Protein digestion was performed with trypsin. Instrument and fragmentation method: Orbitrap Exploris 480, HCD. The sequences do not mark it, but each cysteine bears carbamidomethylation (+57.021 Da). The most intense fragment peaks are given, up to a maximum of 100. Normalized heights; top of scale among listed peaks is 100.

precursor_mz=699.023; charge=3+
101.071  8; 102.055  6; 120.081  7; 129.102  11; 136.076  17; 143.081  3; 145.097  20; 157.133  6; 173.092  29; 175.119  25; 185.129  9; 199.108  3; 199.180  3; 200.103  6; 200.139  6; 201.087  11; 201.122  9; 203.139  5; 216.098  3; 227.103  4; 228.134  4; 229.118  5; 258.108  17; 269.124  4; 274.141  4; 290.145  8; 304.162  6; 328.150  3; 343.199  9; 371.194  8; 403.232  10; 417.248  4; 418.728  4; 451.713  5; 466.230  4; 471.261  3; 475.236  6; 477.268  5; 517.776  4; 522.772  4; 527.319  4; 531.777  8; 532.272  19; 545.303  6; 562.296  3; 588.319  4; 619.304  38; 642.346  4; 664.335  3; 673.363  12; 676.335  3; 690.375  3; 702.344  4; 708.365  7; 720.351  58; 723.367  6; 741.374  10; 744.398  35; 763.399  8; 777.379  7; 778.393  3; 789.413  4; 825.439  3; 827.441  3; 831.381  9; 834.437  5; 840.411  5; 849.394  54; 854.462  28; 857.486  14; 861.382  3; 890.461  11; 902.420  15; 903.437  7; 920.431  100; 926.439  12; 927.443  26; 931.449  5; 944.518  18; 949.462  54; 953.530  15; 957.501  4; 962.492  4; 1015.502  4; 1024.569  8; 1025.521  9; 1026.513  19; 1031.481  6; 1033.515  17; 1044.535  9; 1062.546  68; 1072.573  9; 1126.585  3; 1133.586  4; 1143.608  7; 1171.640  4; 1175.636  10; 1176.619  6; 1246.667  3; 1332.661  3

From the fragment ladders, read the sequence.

Charge 3+ and m/z 699.023 put the neutral mass of the precursor at 2094.047 Da.

From a start of water plus a proton (19.018), the y ions read from the C-terminal end:
y1 175.119: +156.101 = R
y2 290.145: +115.026 = D
y3 403.232: +113.087 = L/I
y4 532.272: +129.040 = E
y5 619.304: +87.032 = S
y6 720.351: +101.047 = T
y7 849.394: +129.043 = E
y8 920.431: +71.037 = A
y9 1033.515: +113.084 = L/I
y? 1332.661: +299.146 = possibly L/I + W (order not shown)
Step from the last y ion to MH+: 762.39 = a stretch that the mass alone does not identify

Take a proton (1.007) as the start and read the b series from the N-terminus:
b2 173.092: +172.085 = possibly A + T (order not shown)
b3 274.141: +101.049 = T
b? 664.335: +390.194 = a stretch that the mass alone does not identify
b? 763.399: +99.064 = V
b? 834.437: +71.038 = A
b? 949.462: +115.025 = D
b? 1062.546: +113.084 = L/I
b? 1175.636: +113.090 = L/I
b? 1246.667: +71.031 = A

Result: [gap 172.085]T[gap 390.194]VADLLAETSELDR, incomplete where a mass is shown. L is written for L/I.

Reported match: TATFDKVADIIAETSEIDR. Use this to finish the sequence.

The gap of 172.085 is TA, calculated 172.085.
The gap of 390.194 is FDK, calculated 390.190.
Peptide mass: 2094.048 Da (calculated).

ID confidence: secure
Fragment annotation: 920.431 (y(8)), 1062.546 (b(10)), 720.351 (y(6)), 949.462 (b(9)), 849.394 (y(7)), 619.304 (y(5)), 173.092 (b(2)), 175.119 (y(1)), 145.097 (a(2)), 532.272 (y(4)), 1033.515 (y(9)), 902.420 (y(8)-18), 201.087 (internal AE), 403.232 (y(3)), 1175.636 (b(11)), 831.381 (y(7)-18), 185.129 (internal IA), 343.199 (internal DKV), 1044.535 (b(10)-18), 201.122 (internal DI-28), 763.399 (b(7)), 290.145 (y(2)), 531.777 (b(10)^2), 120.081 (immonium F), 102.055 (immonium E), 157.133 (internal IA-28), 475.236 (b(9)^2), 931.449 (b(9)-18), 834.437 (b(8)), 229.118 (internal DI), 451.713 (y(8)-18^2), 274.141 (b(3)), 1015.502 (y(9)-18), 466.230 (b(9)-18^2), 522.772 (b(10)-18^2), 588.319 (b(11)^2), 702.344 (y(6)-18), 664.335 (b(6)), 1332.661 (y(12)), 1246.667 (b(12))
Probably co-isolated: KPEVDATLVAQSIAQQLER, 3+, precursor 699.38. Ions: 304.162 (y(2)), 417.248 (y(3)), 545.303 (y(4)), 673.363 (y(5)), 741.374 (b(7)), 744.398 (y(6)), 854.462 (b(8)), 857.486 (y(7)), 944.518 (y(8)), 953.530 (b(9)), 1024.569 (b(10)), 1072.573 (y(9)), 1143.608 (y(10))